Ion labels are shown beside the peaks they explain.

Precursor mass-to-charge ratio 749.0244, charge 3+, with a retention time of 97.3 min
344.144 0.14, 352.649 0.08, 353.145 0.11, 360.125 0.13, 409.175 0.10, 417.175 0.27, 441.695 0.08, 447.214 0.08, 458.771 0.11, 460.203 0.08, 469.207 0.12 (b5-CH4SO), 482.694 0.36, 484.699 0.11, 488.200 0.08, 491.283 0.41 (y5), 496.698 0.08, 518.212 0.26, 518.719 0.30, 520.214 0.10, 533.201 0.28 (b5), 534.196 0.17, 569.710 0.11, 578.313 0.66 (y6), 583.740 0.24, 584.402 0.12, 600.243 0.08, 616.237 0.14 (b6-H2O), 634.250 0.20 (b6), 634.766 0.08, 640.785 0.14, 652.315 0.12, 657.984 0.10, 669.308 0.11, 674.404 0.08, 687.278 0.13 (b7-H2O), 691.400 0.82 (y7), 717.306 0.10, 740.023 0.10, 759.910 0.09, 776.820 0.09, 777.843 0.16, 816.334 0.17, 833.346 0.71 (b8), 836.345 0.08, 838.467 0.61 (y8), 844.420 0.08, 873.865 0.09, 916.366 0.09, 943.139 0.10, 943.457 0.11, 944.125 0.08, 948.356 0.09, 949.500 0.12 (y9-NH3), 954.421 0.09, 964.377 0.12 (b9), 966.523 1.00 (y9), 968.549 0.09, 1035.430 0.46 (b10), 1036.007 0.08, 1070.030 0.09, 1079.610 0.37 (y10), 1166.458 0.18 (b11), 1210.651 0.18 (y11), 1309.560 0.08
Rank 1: AM[+15.9949]QDATAQMAMLQFISSGLSK 99%
Modifications: oxidation on M2
Elemental formula: C94H157N25O32S3
Explained intensity: 54%
Backbone bonds with an ion: 11 of 20
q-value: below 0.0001
Protein's organism: Homo sapiens
Specificity: one end was not made by the enzyme
Residues whose order the peaks leave open: A1-A5, A7-Q8, S17-K21

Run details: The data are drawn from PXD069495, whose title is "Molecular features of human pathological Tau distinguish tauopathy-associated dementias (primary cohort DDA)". The sample was prepared from Homo sapiens. Protease for the digest: trypsin. Measurements were performed with timsTOF Pro as the instrument.